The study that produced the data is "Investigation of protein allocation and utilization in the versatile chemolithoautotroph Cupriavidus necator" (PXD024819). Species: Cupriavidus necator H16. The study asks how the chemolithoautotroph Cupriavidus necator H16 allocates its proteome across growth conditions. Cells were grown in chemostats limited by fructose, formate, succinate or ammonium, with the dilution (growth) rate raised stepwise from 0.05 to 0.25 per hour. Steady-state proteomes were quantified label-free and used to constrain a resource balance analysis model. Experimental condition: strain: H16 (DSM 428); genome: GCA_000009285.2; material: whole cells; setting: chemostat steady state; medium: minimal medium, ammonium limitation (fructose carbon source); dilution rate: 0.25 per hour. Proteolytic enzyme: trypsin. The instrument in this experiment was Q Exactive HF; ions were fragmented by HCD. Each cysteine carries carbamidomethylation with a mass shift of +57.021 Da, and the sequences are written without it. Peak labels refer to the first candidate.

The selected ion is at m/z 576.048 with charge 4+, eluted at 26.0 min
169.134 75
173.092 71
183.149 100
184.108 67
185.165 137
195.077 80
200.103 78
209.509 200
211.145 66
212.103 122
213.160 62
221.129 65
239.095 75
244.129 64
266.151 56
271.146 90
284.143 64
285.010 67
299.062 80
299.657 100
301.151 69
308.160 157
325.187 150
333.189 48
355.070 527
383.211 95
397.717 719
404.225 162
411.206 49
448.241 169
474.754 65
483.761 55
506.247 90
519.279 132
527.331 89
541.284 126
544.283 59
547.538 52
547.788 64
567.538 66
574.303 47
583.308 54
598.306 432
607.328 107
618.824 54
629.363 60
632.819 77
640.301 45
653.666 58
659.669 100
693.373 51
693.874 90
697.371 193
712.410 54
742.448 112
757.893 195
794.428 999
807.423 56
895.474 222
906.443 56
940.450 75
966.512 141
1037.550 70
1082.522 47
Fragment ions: y_3 at 333.189, y_4 at 404.225, y_5 at 541.284, y_5++ at 271.146, y_6 at 598.306, y_6++ at 299.657, y_7 at 697.371, y_8 at 794.428, y_8++ at 397.717, y_9 at 895.474, y_9++ at 448.241, y_10 at 966.512, y_10++ at 483.761, y_11 at 1037.550, y_11++ at 519.279, y_12++ at 583.308, y_13++ at 618.824, y_17+++ at 544.283, y_21+++ at 659.669, y_23++++ at 547.538, b_2 at 212.103, b_3 at 325.187, b_13++ at 632.819, y_10-H2O++ at 474.754, y_12-H2O++ at 574.303, b_2-NH3 at 195.077, b_3-NH3 at 308.160, a_2 at 184.108, internal TA at 173.092, internal PL-CO at 183.149, internal AQ at 200.103, internal PL at 211.145, internal AAT at 244.129, internal TAQ at 301.151, y_23++++ M+1 at 547.788
Sequence: NPLSSTAHGVTAQAATPVGHATGR
Match probability: 99%
Competing matches: nothing close
Modifications: none; Calculated monoisotopic mass: 2300.1622 Da; Intensity explained: 65%; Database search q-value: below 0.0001; Protein: ABC-type transporter, permease component: CUT2 family, fructose specific (frcC, Q0K138); Residues: 3-26; Taxon: Cupriavidus necator; Observed mass: 2300.163 Da